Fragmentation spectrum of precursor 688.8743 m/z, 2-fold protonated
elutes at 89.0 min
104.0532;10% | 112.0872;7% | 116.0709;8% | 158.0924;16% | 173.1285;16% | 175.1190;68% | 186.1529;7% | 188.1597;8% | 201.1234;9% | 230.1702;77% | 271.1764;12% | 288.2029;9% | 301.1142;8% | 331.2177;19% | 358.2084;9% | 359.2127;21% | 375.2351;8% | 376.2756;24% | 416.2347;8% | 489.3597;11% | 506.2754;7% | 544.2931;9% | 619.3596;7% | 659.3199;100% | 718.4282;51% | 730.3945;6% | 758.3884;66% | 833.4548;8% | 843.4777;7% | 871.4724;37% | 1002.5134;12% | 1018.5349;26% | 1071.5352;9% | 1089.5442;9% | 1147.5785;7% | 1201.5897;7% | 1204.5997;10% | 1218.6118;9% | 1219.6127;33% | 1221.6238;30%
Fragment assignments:
175.1190 y1 +R
288.2029 y2 +I
375.2351 y3 +S
506.2754 y4 +M
619.3596 y5 +I
718.4282 y6 +V
833.4548 y7 +D
1018.5349 y9 +GQ
359.2127 b1 +[TMT6plex]-E
416.2347 b2 +G
544.2931 b3 +Q
659.3199 b4 +D
758.3884 b5 +V
871.4724 b6 +I
1002.5134 b7 +M
1089.5442 b8 +S
158.0924 y1-NH3
271.1764 y2-NH3
358.2084 y3-NH3
1071.5352 b8-H2O
331.2177 a1
730.3945 a5
843.4777 a6
173.1285 internal-SI-CO
201.1234 internal-SI
301.1142 internal-GQD
104.0532 imm. M
112.0872 imm. R-NH3
230.1702 whole tag
Best match: [TMT6plex]-EGQDVIMSIR 99%
Modified residues: a TMT 6/10/11-plex tag on the N-terminus
Theoretical neutral mass: 1375.7332 Da
Error: +0.6 ppm
Intensity explained: 81%
Cleavages seen: 9 of 9
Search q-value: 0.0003
Species: Mus musculus

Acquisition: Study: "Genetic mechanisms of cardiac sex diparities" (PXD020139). Source species: Mus musculus. Experimental condition: material: heart; mixed conditions: sexes and strains or genotypes in one TMT set; fraction: 3. The proteins had been digested by trypsin. For these measurements the instrument was Q Exactive HF and fragmentation was done by HCD.